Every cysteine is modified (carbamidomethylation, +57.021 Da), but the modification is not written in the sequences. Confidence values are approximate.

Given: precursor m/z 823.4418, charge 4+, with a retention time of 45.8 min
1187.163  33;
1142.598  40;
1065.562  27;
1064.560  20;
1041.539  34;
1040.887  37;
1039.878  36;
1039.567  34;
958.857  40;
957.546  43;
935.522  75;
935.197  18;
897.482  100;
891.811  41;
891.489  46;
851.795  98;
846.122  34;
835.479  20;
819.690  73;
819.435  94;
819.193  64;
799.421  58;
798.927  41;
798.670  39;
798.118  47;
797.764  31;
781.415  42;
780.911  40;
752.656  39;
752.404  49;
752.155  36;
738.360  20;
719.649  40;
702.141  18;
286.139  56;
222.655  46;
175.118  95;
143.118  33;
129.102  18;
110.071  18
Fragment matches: {"y1": 175.118, "y3^2+": 222.655, "y15^2+": 957.546, "y20^3+": 851.795, "y21^3+": 897.482, "y23^3+": 958.857, "y24^4+": 752.155, "y25^3+": 1040.887, "y25^4+": 780.911, "y26^3+": 1064.560, "y26^4+": 798.670, "b3": 286.139, "b7": 738.360, "y19-NH3^2+": 1187.163, "a2": 143.118, "precursor-NH3^4+": 819.193, "immonium H": 110.071, "y24^4+ isotope": 752.404, "y24^4+ 2nd isotope": 752.656, "y26^4+ isotope": 798.927}
Proposed sequence: VADMALHYANKYNIMLVRLNSKWDLRR, 0.90
PTMs: none
Elemental formula: C147H236N44O38S2
Precursor error: +1.6 ppm
Matched intensity: 53%
Bond coverage: 9 of 26
From protein: T-complex protein 1 subunit theta (CCT8, P50990)
Species: Homo sapiens
Order not shown by the fragments: A5-L6, Y8-Y12, N13-D24, L25-R26

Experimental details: The sample under study is from Homo sapiens. Proteolysis: trypsin. How were the ions fragmented? By HCD.